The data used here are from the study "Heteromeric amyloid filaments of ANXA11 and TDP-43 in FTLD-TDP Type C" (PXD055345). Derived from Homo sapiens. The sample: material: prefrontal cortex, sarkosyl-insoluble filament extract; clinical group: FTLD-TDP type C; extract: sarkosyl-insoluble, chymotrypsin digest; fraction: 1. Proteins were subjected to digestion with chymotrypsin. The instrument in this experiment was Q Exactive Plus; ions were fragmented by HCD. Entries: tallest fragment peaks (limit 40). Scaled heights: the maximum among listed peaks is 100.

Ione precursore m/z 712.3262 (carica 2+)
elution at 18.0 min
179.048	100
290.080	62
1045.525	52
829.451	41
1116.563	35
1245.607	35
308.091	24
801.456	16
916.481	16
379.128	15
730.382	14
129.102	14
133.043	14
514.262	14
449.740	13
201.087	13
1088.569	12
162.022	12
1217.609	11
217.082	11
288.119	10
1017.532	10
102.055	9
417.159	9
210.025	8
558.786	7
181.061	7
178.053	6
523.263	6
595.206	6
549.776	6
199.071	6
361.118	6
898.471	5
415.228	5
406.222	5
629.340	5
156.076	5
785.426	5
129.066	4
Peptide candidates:
#1 LARGSGSTVSEAEC[Carbamidomethyl]	confident, 99%
PTMs: carbamidomethylation on C14 | Chemical formula: C55H94N18O24S | Calculated mass: 1422.6409 Da | Precursor error: -2.1 ppm | Intensity explained: 91% | Taxon: Homo sapiens | Observed mass: 1422.638 Da | Specificity: one end was not made by the enzyme
Matched peaks:
- Imm-E, 102.055
- Imm-C(cam), 133.043
- y1+, 179.048
- int. SE-H2O, 199.071
- int. EA, 201.087
- int. SE, 217.082
- int. SEA, 288.119
- y2-H2O+, 290.080
- y2+, 308.091
- y3-H2O+, 361.118
- y3+, 379.128
- b9-H2O++, 406.222
- b9++, 415.228
- int. SEAE, 417.159
- b10-H2O++, 449.740
- b11-H2O++, 514.262
- b11++, 523.263
- b12-H2O++, 549.776
- b12++, 558.786
- y5+, 595.206
- b7+, 629.340
- b8+, 730.382
- a9+, 801.456
- b9+, 829.451
- b10-H2O+, 898.471
- b10+, 916.481
- a11+, 1017.532
- b11+, 1045.525
- a12+, 1088.569
- b12+, 1116.563
- a13+, 1217.609
- b13+, 1245.607